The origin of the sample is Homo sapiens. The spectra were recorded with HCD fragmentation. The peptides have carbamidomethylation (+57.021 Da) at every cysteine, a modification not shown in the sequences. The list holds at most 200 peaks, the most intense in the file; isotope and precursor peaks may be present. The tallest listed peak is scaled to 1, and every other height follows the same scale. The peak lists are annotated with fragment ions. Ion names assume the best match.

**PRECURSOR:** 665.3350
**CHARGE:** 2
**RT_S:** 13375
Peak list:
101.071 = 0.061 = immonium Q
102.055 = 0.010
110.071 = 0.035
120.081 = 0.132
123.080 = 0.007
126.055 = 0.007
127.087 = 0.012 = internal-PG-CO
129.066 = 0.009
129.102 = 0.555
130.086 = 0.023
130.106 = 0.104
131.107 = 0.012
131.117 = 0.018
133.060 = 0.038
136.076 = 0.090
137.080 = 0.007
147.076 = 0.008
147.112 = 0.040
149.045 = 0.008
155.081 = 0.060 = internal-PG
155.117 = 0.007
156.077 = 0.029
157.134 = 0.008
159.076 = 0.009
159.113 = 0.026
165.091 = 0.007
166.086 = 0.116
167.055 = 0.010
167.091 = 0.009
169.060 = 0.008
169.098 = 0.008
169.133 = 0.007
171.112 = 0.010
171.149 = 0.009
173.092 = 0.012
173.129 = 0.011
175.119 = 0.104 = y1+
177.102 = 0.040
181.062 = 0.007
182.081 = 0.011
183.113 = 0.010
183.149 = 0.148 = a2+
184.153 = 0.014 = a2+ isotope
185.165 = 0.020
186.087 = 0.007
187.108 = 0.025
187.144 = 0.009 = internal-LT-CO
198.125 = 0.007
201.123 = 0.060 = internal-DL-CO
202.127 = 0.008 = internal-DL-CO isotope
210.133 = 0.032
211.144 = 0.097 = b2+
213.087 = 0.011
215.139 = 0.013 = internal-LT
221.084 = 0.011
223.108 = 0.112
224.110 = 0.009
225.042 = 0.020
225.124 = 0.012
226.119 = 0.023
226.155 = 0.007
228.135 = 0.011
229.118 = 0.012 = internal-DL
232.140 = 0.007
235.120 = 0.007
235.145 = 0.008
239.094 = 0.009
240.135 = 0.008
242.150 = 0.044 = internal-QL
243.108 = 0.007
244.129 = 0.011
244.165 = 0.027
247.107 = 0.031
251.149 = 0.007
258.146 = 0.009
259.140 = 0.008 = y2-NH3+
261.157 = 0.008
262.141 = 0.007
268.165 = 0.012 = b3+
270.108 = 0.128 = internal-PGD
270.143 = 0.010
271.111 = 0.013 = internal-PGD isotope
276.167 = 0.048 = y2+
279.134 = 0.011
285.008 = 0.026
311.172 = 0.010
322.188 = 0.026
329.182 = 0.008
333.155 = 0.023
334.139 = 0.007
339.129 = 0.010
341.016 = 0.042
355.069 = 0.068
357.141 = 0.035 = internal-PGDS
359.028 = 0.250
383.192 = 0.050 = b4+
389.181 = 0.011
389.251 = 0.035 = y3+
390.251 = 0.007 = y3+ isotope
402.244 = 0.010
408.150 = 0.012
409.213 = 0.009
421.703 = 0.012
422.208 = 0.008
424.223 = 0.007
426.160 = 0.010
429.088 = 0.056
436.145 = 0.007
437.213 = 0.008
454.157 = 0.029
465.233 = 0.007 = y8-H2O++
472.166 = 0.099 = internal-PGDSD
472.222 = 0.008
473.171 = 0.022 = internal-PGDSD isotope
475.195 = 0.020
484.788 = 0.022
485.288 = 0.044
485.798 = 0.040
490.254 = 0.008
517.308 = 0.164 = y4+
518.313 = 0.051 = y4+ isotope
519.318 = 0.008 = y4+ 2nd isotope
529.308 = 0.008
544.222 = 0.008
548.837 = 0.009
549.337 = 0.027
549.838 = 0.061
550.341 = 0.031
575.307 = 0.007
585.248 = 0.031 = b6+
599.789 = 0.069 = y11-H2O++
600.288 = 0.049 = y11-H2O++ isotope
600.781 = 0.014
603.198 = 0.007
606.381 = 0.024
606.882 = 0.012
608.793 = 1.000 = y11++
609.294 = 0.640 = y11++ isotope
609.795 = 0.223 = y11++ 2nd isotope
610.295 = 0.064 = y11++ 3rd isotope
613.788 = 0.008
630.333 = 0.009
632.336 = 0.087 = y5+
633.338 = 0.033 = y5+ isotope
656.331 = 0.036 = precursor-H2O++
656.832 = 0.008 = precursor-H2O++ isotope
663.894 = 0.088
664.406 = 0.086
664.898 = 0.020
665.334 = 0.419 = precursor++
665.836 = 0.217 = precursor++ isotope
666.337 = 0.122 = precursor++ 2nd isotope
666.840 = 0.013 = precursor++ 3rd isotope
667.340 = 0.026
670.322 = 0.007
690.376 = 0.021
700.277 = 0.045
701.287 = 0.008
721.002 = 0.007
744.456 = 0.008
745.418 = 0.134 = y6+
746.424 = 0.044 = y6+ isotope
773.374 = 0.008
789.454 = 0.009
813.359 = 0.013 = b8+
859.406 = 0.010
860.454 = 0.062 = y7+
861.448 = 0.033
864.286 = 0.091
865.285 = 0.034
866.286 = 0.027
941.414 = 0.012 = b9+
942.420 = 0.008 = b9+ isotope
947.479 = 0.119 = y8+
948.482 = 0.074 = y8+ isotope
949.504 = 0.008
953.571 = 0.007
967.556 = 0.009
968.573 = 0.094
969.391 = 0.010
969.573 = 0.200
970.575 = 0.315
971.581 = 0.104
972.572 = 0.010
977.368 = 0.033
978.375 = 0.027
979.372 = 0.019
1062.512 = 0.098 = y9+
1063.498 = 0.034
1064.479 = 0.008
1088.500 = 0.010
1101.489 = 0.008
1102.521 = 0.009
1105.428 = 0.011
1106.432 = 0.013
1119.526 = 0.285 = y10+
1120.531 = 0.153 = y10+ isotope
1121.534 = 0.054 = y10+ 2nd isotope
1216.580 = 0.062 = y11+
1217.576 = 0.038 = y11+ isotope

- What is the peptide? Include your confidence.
  LPGDSDLDQLTR - 99%